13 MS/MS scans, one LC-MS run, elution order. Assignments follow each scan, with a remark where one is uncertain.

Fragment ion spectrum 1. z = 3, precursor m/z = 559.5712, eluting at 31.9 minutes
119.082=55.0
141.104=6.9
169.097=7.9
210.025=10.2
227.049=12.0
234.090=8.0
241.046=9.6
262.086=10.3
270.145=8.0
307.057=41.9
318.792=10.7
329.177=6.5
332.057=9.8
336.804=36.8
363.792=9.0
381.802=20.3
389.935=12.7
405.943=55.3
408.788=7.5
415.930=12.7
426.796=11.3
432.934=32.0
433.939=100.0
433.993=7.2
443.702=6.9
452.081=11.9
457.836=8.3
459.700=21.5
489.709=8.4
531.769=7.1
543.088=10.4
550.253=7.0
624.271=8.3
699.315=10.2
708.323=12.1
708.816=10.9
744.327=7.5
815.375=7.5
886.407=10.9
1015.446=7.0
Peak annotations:
- y6, 550.253
- y8, 744.327
- y9, 815.375
- y10, 886.407
- y10(2+), 443.702
- y11, 1015.446
- y13(2+), 624.271
- y15(2+), 708.323
- b2, 262.086
- y15-H2O(2+), 699.315
- a2, 234.090
Top candidate: TC[Carbamidomethyl]PATMEAAGHGGDSSK (prob. 0.90)

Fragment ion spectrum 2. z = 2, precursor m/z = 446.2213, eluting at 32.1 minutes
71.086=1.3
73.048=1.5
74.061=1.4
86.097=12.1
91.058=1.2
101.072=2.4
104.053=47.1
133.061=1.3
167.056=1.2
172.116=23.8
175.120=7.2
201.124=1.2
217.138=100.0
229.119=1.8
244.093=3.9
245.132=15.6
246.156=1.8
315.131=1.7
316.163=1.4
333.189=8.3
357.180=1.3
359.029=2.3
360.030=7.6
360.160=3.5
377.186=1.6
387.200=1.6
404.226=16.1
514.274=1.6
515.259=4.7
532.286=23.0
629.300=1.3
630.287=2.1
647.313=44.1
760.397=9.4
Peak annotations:
- y1, 175.120
- y2, 246.156
- y3, 333.189
- y4, 404.226
- y5, 532.286
- y6, 647.313
- y7, 760.397
- b2, 245.132
- b3, 360.160
- y3-NH3, 316.163
- y4-NH3, 387.200
- y5-H2O, 514.274
- y5-NH3, 515.259
- y6-H2O, 629.300
- y6-NH3, 630.287
- a2, 217.138
- internal LD-CO, 201.124
- internal LD, 229.119
- internal DQ, 244.093
- internal DQA, 315.131
- internal LDQ, 357.180
- Imm-L/I, 86.097
- Imm-Q, 101.072
- Imm-M, 104.053
Top candidate: MLDQASAR (prob. 0.99)

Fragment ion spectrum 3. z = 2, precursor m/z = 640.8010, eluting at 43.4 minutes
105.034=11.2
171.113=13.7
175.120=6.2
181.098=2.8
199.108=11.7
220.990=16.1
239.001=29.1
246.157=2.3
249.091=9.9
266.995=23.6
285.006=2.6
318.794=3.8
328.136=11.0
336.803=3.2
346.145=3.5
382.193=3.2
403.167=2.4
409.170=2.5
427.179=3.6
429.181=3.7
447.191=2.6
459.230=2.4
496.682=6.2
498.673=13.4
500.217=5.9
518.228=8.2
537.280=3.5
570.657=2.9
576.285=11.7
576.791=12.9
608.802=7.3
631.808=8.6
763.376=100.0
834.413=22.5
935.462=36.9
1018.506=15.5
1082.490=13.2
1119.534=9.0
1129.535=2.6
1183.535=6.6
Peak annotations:
- y1, 175.120
- y2, 246.157
- y4, 537.280
- y6, 763.376
- y6(2+), 382.193
- y7, 834.413
- y8, 935.462
- y9, 1082.490
- y10, 1183.535
- b2, 199.108
- b3, 346.145
- b4, 447.191
- b5, 518.228
- y8-H2O(2+), 459.230
- b2-H2O, 181.098
- b3-H2O, 328.136
- b4-H2O, 429.181
- b5-H2O, 500.217
- a2, 171.113
- precursor-CH4SO(2+), 608.802
- internal TM[Oxidation], 249.091
Top candidate: PTM[Oxidation]TAPEQYAR (prob. 0.99)

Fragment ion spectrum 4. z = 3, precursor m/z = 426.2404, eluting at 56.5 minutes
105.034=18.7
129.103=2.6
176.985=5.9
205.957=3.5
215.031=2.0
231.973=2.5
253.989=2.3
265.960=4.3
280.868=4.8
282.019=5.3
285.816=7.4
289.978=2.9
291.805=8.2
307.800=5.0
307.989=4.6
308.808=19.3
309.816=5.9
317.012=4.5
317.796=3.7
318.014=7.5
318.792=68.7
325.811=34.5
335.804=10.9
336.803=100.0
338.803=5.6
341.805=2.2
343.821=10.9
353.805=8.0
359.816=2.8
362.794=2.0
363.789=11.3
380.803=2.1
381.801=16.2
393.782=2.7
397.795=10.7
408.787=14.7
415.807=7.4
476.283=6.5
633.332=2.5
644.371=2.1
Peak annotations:
- y4, 476.283
- y6, 644.371
- b5, 633.332
Top candidate: LNYKNPATISR (prob. 0.60)

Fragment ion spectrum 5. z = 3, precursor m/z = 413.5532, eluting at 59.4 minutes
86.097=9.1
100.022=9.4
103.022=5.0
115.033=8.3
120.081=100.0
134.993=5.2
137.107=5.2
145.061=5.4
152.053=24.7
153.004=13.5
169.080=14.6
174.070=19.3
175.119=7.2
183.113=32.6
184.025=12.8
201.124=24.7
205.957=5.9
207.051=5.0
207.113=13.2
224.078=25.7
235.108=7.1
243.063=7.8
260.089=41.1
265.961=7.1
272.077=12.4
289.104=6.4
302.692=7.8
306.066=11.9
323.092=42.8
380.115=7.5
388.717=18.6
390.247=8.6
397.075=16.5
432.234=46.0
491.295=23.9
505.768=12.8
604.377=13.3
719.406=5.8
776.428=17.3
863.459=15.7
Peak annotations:
- y1, 175.119
- y3, 390.247
- y4, 491.295
- y5, 604.377
- y5(2+), 302.692
- y6, 719.406
- y7, 776.428
- y7(2+), 388.717
- y8, 863.459
- y8(2+), 432.234
- y9(2+), 505.768
- a2, 201.124
- internal SG, 145.061
- internal FS-CO, 207.113
- internal FS, 235.108
- internal SGD, 260.089
- Imm-L/I, 86.097
- Imm-F, 120.081
Top candidate: EVFSGDLTSKR (prob. 0.90)

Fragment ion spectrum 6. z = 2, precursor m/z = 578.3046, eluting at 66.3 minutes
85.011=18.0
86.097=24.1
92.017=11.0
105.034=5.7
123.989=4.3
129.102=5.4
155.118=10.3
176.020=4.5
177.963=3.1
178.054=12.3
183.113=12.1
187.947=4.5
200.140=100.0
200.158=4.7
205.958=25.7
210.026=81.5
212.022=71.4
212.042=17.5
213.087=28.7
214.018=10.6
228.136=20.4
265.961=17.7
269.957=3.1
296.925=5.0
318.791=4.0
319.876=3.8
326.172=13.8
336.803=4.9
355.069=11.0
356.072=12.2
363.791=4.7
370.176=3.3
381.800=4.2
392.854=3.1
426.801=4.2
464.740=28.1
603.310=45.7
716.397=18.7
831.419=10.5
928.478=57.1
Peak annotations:
- y6, 603.310
- y7, 716.397
- y8, 831.419
- y9, 928.478
- y9(2+), 464.740
- b2, 228.136
- y1-H2O, 129.102
- a2, 200.140
- internal PD, 213.087
- internal IPD, 326.172
- internal PSNA, 370.176
- Imm-L/I, 86.097
Top candidate: NIPDLPSNASK (prob. 0.90)

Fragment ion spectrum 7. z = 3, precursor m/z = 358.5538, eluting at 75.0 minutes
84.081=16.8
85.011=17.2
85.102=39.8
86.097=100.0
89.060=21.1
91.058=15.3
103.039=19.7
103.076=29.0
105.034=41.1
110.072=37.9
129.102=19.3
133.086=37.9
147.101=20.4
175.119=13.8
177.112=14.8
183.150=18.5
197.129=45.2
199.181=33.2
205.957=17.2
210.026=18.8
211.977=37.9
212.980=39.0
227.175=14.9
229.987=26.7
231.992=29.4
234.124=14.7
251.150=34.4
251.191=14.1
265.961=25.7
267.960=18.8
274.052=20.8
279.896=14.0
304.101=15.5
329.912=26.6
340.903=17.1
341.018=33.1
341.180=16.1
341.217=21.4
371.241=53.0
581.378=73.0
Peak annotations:
- y1, 175.119
- y3, 371.241
- y5, 581.378
- Imm-L/I, 86.097
- Imm-H, 110.072
Top candidate: ELLHPLPVR (prob. 0.90)

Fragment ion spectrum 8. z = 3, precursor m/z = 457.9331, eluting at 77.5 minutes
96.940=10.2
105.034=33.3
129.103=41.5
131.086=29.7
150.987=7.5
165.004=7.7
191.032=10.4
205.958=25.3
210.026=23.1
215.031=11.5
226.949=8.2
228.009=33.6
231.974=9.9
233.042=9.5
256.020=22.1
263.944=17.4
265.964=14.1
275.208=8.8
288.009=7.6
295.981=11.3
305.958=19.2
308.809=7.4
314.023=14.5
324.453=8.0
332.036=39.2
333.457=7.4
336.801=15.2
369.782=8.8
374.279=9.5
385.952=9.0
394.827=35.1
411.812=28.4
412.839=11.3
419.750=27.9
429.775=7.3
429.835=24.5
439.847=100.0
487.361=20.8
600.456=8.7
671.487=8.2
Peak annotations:
- y2, 275.208
- y3, 374.279
- y4, 487.361
- y5, 600.456
- y6, 671.487
- y1-H2O, 129.103
Top candidate: QQDLSEALLVKK (prob. 0.90)

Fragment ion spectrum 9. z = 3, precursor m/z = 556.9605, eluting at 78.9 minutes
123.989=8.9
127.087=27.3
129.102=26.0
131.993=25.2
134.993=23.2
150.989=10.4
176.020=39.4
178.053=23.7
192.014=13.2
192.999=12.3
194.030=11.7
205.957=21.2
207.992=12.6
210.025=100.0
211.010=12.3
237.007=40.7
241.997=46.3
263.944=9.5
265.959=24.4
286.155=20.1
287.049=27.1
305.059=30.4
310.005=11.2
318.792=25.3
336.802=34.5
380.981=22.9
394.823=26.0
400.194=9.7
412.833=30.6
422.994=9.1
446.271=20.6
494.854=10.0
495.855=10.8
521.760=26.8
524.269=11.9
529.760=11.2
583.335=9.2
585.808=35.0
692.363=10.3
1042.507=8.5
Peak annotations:
- y4, 446.271
- y5, 583.335
- y9, 1042.507
- y9(2+), 521.760
- y10(2+), 585.808
- y12(2+), 692.363
- b2, 286.155
- b3, 400.194
Top candidate: VWNVKGEC[Carbamidomethyl]LHTLGR (prob. 0.90)

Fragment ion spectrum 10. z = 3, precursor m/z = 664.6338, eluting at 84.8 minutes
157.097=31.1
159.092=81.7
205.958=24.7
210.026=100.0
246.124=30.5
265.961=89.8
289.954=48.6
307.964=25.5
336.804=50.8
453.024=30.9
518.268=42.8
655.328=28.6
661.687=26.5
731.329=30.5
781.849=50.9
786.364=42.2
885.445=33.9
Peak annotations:
- y5, 518.268
- y6, 655.328
- y7, 786.364
- y8, 885.445
- y14(2+), 731.329
- y15(2+), 781.849
- b2, 157.097
- Imm-W, 159.092
Top candidate: GVSWTDASSTDVMHTGNAR (prob. 0.90)

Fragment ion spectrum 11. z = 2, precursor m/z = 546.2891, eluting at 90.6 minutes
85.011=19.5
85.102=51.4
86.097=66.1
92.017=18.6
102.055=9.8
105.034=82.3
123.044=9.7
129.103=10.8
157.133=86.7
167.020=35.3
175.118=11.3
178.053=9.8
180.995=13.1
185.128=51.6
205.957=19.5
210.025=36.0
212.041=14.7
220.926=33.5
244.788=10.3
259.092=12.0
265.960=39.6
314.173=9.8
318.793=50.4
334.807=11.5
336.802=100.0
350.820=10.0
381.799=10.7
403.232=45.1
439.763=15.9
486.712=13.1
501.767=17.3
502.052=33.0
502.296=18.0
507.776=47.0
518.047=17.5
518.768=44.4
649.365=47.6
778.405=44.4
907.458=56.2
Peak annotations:
- y1, 175.118
- y3, 403.232
- y4, 502.296
- y5, 649.365
- y6, 778.405
- y7, 907.458
- b2, 185.128
- b3, 314.173
- y8-H2O(2+), 501.767
- a2, 157.133
- Imm-L/I, 86.097
- Imm-E, 102.055
Top candidate: ALEEFVVER (prob. 0.99)

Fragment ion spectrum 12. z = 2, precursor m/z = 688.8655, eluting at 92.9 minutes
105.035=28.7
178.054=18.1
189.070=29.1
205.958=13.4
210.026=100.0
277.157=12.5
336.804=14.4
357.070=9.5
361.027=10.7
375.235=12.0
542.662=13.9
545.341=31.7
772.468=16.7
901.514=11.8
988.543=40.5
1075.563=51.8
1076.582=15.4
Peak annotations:
- y3, 375.235
- y5, 545.341
- y7, 772.468
- y8, 901.514
- y9, 988.543
- b2, 189.070
Top candidate: MGLSSENIAVVTR (prob. 0.99)

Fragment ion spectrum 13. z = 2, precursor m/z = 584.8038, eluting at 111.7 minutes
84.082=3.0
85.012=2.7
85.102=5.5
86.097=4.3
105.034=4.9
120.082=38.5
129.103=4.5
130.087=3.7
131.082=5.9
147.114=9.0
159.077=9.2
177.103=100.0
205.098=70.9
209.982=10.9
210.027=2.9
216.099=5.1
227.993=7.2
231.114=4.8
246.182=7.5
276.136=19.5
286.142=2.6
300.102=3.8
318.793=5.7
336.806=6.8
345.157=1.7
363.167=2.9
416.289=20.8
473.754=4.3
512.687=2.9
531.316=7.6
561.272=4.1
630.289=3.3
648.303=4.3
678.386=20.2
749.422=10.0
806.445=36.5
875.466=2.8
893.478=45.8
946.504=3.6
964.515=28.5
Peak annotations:
- y1, 147.114
- y2, 246.182
- y4, 416.289
- y5, 531.316
- y6, 678.386
- y7, 749.422
- y8, 806.445
- y9, 893.478
- y10, 964.515
- b2, 205.098
- b3, 276.136
- b4, 363.167
- y1-H2O, 129.103
- y1-NH3, 130.087
- y9-H2O, 875.466
- y10-H2O, 946.504
- y10-H2O(2+), 473.754
- b4-H2O, 345.157
- a2, 177.103
- internal AS-CO, 131.082
- internal AS, 159.077
- internal ASG, 216.099
- internal DGL, 286.142
- Imm-K-NH3, 84.082
- Imm-L/I, 86.097
- Imm-F, 120.082
Top candidate: GFASGAFDGLVK (prob. 0.99)

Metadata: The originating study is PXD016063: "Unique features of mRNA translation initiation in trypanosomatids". The study's record names Leishmania tarentolae and Trypanosoma cruzi strain CL Brener. Proteins precipitated with ammonium acetate in methanol, trypsin digested, analysed by nanoLC-MS/MS on a Q Exactive Plus with EASY-nLC 1000. Protease used: trypsin.